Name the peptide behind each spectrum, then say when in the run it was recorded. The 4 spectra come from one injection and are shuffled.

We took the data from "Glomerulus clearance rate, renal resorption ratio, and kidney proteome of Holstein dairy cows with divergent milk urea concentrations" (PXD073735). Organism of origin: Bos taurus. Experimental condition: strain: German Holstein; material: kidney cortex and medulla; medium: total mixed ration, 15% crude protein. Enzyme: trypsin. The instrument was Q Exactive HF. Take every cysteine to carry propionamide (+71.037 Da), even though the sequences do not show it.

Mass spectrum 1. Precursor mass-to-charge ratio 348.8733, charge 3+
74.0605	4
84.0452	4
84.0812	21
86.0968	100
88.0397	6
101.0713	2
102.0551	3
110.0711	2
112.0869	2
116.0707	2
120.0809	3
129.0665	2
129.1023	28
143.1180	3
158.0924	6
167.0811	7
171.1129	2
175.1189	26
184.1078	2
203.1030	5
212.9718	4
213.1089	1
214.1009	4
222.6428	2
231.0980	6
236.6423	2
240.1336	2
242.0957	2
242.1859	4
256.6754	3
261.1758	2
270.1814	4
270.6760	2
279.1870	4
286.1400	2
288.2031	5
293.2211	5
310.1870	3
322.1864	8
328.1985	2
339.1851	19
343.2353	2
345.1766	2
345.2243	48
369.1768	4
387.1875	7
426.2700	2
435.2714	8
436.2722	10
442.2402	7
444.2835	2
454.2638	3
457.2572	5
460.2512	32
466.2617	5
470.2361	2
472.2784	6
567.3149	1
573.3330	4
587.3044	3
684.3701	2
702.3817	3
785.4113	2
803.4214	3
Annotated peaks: 175.1189 (y1 +R), 288.2031 (y2 +L), 345.2243 (y3 +G), 460.2512 (y4 +D), 573.3330 (y5 +L), 702.3817 (y6 +E), 803.4214 (y7 +T), 466.2617 (y8 2+ +K), 242.1859 (b2 +LK), 343.2353 (b3 +T), 472.2784 (b4 +E), 236.6423 (b4 2+), 158.0924 (y1-NH3), 328.1985 (y3-NH3), 442.2402 (y4-H2O), 684.3701 (y6-H2O), 785.4113 (y7-H2O), 457.2572 (y8-H2O 2+), 454.2638 (b4-H2O), 444.2835 (a4), 143.1180 (internal-GL-CO), 171.1129 (internal-GL), 203.1030 (internal-TE-CO), 231.0980 (internal-TE), 286.1400 (internal-LDG), 74.0605 (imm T), 84.0452 (imm E-H2O), 84.0812 (imm K-NH3), 86.0968 (imm L/I), 88.0397 (imm D), 102.0551 (imm E), 112.0869 (imm R-NH3)
Sequence: LKTELDGLR, 0.99
Retention time: 34.6 min

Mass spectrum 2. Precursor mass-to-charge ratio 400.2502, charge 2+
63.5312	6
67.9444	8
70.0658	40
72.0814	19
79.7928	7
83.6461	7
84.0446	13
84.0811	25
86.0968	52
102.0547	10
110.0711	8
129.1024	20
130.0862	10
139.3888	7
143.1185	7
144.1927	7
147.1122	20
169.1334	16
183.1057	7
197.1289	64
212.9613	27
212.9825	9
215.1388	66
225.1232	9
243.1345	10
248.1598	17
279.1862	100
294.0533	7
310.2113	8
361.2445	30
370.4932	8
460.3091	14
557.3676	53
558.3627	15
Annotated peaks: 147.1122 (y1 +K), 248.1598 (y2 +T), 361.2445 (y3 +L), 460.3091 (y4 +V), 557.3676 (y5 +P), 279.1862 (y5 2+), 243.1345 (b2 +EL), 129.1024 (y1-H2O), 130.0862 (y1-NH3), 225.1232 (b2-H2O), 102.0547 (a1), 215.1388 (a2), 169.1334 (internal-PV-CO), 197.1289 (internal-PV), 310.2113 (internal-LPV), 70.0658 (imm P), 72.0814 (imm V), 84.0446 (imm E-H2O), 84.0811 (imm K-NH3), 86.0968 (imm L/I)
Sequence: ELPVLTK, 0.99
Retention time: 41.6 min

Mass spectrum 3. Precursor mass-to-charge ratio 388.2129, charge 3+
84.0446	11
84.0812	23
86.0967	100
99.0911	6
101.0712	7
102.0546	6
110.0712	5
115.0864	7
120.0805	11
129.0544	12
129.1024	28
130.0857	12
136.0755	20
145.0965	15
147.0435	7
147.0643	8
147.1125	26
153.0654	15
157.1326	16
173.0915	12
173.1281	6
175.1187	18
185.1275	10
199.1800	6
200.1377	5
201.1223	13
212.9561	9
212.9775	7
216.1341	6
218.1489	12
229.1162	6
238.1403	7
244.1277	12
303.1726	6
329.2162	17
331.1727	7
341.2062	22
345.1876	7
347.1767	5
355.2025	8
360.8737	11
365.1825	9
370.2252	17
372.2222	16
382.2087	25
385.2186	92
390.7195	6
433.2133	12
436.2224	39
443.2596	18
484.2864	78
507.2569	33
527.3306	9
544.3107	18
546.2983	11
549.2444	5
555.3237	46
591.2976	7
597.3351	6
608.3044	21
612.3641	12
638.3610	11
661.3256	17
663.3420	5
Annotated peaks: 147.1125 (y1 +K), 218.1489 (y2 +A), 365.1825 (y3 +M[Oxidation]), 436.2224 (y4 +A), 507.2569 (y5 +A), 608.3044 (y6 +T), 385.2186 (b3 +RLD), 484.2864 (b4 +V), 555.3237 (b5 +A), 129.1024 (y1-H2O), 130.0857 (y1-NH3), 200.1377 (y2-H2O), 201.1223 (y2-NH3), 347.1767 (y3-H2O), 372.2222 (y4-CH4SO), 443.2596 (y5-CH4SO), 544.3107 (y6-CH4SO), 661.3256 (y7-H2O), 331.1727 (y7-H2O 2+), 638.3610 (b6-H2O), 355.2025 (b7-H2O 2+), 390.7195 (b8-H2O 2+), 527.3306 (a5), 382.2087 (prec-H2O 3+), 145.0965 (internal-AT-CO), 173.0915 (internal-AT), 229.1162 (internal-LD), 244.1277 (internal-ATA), 84.0812 (imm K-NH3), 86.0967 (imm L/I)
Sequence: RLDVATAAM[Oxidation]AK, 0.99
Retention time: 24.6 min

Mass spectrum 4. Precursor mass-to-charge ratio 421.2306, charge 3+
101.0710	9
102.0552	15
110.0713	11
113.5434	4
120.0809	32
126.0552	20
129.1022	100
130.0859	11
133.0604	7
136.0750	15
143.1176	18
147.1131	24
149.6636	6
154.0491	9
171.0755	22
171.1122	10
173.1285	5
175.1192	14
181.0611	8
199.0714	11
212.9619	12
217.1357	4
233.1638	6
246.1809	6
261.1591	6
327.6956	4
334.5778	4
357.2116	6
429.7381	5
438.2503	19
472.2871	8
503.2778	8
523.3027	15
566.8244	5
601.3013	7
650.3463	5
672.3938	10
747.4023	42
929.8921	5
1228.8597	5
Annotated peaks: 147.1131 (y1 +K), 246.1809 (y2 +V), 503.2778 (y4 +EQ), 650.3463 (y5 +F), 747.4023 (y6 +P), 438.2503 (y7 2+ +K), 523.3027 (y9 2+ +GL), 566.8244 (y10 2+ +S), 129.1022 (y1-H2O), 130.0859 (y1-NH3), 357.2116 (y3-NH3), 429.7381 (y7-NH3 2+), 199.0714 (b2-H2O), 102.0552 (a1), 101.0710 (imm Q), 120.0809 (imm F)
Sequence: ESGLKPFEQVK, 0.99
Retention time: 35.8 min